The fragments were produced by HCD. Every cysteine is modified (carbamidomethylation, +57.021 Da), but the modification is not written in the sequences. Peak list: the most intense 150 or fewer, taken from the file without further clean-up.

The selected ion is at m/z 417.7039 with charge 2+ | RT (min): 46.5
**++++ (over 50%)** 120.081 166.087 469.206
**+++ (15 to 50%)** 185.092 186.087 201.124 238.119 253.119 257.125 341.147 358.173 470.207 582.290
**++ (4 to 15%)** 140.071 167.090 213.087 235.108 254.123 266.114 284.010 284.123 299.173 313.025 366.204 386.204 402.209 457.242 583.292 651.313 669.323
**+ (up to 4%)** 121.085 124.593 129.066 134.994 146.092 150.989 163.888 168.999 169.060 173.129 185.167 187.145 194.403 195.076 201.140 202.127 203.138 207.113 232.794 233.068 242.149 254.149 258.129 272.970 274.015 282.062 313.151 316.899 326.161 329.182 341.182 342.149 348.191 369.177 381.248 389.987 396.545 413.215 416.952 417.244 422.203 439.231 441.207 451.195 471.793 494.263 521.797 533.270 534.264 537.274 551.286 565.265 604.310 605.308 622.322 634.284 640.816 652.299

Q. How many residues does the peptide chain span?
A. 8 residues long.

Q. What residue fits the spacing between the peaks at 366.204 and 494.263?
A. The residue mass of glutamine (Q) is 128.059, which matches the gap of 128.059.

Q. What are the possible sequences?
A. (-17.03)-QTAGQLSF, very high, 99%

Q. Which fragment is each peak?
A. 166.087: y1, 120.081: imm F, 469.206: b5, 253.119: y2, 582.290: b6, 257.125: internal AGQ, 358.173: internal TAGQ, 341.147: b4, 201.124: internal LS, 186.087: internal GQ, 470.207: b5 iso1, 185.092: a2, 266.114: b3-H2O, 213.087: b2, 284.123: b3, 366.204: y3, 669.323: b7, 386.204: internal GQLS, 583.292: b6 iso1, 167.090: y1 iso1, 235.108: y2-H2O, 651.313: b7-H2O, 299.173: internal GQL, 254.123: y2 iso1, 451.195: b5-H2O, 652.299: b7-NH3, 565.265: b6-NH3, 129.066: internal AG, 533.270: y5-H2O, 121.085: imm F iso1, 604.310: y6-H2O, 342.149: b4 iso1, 313.151: a4, 494.263: y4, 551.286: y5, 173.129: internal LS-CO, 195.076: b2-H2O, 242.149: internal QL, 348.191: y3-H2O, 258.129: internal AGQ iso1, 605.308: y6-H2O iso1, 622.322: y6, 329.182: internal QLS, 441.207: a5, 202.127: internal LS iso1